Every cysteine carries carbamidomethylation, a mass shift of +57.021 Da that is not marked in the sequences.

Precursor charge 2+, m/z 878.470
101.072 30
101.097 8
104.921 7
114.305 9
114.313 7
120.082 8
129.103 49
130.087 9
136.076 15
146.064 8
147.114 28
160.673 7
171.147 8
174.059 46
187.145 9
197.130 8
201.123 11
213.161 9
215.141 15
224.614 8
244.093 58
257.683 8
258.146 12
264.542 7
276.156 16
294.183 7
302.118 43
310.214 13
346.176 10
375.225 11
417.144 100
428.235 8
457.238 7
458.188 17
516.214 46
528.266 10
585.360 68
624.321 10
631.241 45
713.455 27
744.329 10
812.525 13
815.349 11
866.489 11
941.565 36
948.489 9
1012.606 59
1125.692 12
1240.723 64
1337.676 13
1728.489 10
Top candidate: (ac)-MQDVDLAEVKPLVEK
How sure: secure, 99%
Molecular formula: C77H130N18O26S
Explained intensity: 77%
Species: Homo sapiens
Order not shown by the fragments: P11-L12
Interpreted peaks: 417.144 b3; 585.360 y5; 1240.723 y11; 1012.606 y9; 244.093 QD internal; 129.103 y1-H2O; 516.214 b4; 174.059 b1; 631.241 b5; 302.118 b2; 941.565 y8; 101.072 Imm-Q; 147.114 y1; 713.455 y6; 458.188 QDVD internal; 276.156 y2; 812.525 y7; 310.214 PLV internal; 1125.692 y10; 258.146 y2-H2O; 375.225 y3; 744.329 b6; 213.161 LV internal; 130.087 y1-NH3; 146.064 a1

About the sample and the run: In terms of species, the sample is from Homo sapiens. Conditions of this sample: strain: HMEC; material: cell line. The fragmentation method was HCD.